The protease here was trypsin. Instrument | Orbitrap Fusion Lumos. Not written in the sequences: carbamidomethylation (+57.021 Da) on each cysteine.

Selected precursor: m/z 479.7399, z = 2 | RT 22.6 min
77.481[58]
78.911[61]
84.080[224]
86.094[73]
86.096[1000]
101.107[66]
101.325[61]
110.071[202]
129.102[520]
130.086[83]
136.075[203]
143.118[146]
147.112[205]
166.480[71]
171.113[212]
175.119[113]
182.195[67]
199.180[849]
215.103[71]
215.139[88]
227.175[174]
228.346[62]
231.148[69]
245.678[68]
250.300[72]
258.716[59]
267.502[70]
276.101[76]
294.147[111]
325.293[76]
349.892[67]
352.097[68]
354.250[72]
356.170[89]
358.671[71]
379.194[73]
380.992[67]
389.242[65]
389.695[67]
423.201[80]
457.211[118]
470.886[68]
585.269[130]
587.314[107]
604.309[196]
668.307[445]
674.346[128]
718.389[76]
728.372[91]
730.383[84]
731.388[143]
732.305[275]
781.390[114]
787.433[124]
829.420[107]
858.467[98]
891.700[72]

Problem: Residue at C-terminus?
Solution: Lysine (K)

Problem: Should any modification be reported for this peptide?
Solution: Yes. Modification entry: oxidation on M3 and oxidation on M6.

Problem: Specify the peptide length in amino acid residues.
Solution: 7 amino acid residues.

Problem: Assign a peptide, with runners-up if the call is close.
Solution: LIM(ox)QYM(ox)K
Estimated probability: 99%
Competing matches: none close

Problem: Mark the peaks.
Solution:
86.096	immonium L/I
199.180	a2+
129.102	y1-H2O+
668.307	y5-CH4SO+
732.305	y5+
84.080	immonium K-NH3
147.112	y1+
136.075	immonium Y
227.175	b2+
585.269	y4+
457.211	y3+
781.390	y6-CH4SO+
294.147	y2+
130.086	y1-NH3+
423.201	y6++
101.107	immonium K

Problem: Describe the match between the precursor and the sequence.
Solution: The calculated value is m/z 479.7405, and the resulting error is -1.2 ppm.

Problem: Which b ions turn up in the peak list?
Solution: b2.

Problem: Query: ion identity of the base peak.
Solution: At m/z 86.096 the ion is immonium L/I, which denotes the immonium ion of leucine or isoleucine.